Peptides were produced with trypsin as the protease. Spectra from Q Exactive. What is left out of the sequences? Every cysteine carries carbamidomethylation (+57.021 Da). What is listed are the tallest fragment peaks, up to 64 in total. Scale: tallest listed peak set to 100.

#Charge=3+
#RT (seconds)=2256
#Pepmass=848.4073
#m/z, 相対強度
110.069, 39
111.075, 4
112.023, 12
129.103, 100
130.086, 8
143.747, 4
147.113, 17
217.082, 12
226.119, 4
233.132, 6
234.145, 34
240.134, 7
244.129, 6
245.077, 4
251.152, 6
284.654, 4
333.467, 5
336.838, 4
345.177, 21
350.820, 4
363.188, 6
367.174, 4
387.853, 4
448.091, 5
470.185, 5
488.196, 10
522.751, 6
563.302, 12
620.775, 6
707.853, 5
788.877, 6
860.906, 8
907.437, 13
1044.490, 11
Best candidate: DEKDYTAGHLQGAIHASADTVESK
Confidence in the match: 0.90
Modifications: none | Theoretical neutral mass: 2542.1936 Da | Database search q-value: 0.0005 | Source protein: Rhodanese-like protein (TPE_1762, S6A497) | Protein positions: 127-150 | Residues the ladder does not order: D1-E2, K3-D4, Y5-I14, A16-D19, T20-V21
What each peak is: 110.069 Imm-H | 129.103 y1-H2O | 130.086 y1-NH3 | 147.113 y1 | 217.082 a2 | 234.145 y2 | 244.129 internal-KD | 245.077 b2 | 251.152 internal-HL | 345.177 a3 | 363.188 y3 | 367.174 internal-TAGH | 470.185 b4-H2O | 488.196 b4 | 522.751 y10++ | 563.302 y5 | 907.437 y9 | 1044.490 y10